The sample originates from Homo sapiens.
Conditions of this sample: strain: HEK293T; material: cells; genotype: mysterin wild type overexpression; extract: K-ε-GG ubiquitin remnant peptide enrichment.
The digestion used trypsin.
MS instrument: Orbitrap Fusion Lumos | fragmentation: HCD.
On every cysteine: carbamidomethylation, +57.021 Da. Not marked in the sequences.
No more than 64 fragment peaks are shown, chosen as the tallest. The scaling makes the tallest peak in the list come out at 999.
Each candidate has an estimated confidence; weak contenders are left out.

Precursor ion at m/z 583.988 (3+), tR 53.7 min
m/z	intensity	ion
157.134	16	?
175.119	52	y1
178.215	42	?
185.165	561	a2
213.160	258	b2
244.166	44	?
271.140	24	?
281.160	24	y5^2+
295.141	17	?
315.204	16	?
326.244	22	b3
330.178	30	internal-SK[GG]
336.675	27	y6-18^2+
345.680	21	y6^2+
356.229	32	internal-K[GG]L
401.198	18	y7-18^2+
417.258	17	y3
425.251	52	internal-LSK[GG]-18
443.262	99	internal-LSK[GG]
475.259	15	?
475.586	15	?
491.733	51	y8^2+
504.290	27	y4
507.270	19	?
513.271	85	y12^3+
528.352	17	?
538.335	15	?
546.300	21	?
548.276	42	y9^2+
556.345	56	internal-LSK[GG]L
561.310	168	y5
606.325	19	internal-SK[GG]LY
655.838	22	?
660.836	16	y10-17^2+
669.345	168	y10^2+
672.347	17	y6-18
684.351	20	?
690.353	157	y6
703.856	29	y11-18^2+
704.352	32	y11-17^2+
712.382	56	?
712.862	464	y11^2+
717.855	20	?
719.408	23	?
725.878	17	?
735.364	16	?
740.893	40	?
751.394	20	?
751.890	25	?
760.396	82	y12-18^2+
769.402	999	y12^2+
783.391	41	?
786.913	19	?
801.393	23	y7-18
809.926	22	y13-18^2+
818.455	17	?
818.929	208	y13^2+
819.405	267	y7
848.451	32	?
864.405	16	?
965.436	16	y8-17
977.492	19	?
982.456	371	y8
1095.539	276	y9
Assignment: LVLSK[GG]LYEEGSNKR (prob. 0.99)
Modified residues: a diglycine remnant of ubiquitin on K5; Chemical formula: C76H128N22O25; Calculated monoisotopic mass: 1748.9421 Da; Intensity explained: 88%; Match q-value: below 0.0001; Protein: Proteasome subunit alpha type-3 (PSMA3, P25788); Position in protein: 53-66; Organism: Homo sapiens; Observed mass: 1748.942 Da